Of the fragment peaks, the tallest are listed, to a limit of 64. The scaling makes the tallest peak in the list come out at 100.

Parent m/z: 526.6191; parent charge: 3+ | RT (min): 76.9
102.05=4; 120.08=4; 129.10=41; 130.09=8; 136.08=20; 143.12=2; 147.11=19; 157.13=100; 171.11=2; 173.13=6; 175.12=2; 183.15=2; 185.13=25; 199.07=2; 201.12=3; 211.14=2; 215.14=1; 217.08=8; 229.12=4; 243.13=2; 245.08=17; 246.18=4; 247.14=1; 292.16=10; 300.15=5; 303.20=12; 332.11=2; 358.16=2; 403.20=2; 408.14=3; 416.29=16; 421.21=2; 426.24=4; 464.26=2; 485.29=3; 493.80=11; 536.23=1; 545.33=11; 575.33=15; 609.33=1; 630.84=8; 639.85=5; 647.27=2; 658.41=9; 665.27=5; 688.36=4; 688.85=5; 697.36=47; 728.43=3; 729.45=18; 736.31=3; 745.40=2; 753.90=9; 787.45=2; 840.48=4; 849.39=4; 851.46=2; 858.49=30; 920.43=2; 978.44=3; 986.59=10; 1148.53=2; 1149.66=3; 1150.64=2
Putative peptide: ALDEYKEALELGVK
Probability correct: 99%
Modifications: none
Matched intensity: 90%
Observed mass: 1576.835 Da
Stretches of unproven order: none
Fragment assignments:
- immonium E, 102.05
- y(1)-18, 129.10
- y(1)-17, 130.09
- immonium Y, 136.08
- internal LG-28, 143.12
- y(1), 147.11
- a(2), 157.13
- internal LG, 171.11
- b(2), 185.13
- internal LD-28, 201.12
- internal LE-28, 215.14
- internal DE-28, 217.08
- internal LD, 229.12
- internal LE, 243.13
- internal DE, 245.08
- y(2), 246.18
- internal YK, 292.16
- b(3), 300.15
- y(3), 303.20
- internal LDE, 358.16
- internal EYK-18, 403.20
- internal DEY, 408.14
- y(4), 416.29
- internal EYK, 421.21
- y(9)-17(2+), 485.29
- y(9)(2+), 493.80
- internal DEYK, 536.23
- y(5), 545.33
- y(10)(2+), 575.33
- y(11)-18(2+), 630.84
- y(11)(2+), 639.85
- y(6), 658.41
- y(12)-18(2+), 688.36
- y(12)-17(2+), 688.85
- y(12)(2+), 697.36
- y(7), 729.45
- y(13)(2+), 753.90
- y(8)-18, 840.48
- b(7), 849.39
- y(8), 858.49
- b(8), 920.43
- y(9), 986.59

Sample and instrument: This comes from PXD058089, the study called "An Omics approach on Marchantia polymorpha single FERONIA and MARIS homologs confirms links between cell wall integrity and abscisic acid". Species: Marchantia polymorpha. Recorded for this sample: run type: fraction series; material: thallus with rhizoids; pooled conditions: Tak-1, Tak-2, Mpfer-1, Mpmri-1; extract: strong cation exchange fractionation; fraction: SCX fraction 6. The proteins had been digested by trypsin. Fragment spectra were generated by HCD and measured on Q Exactive Plus.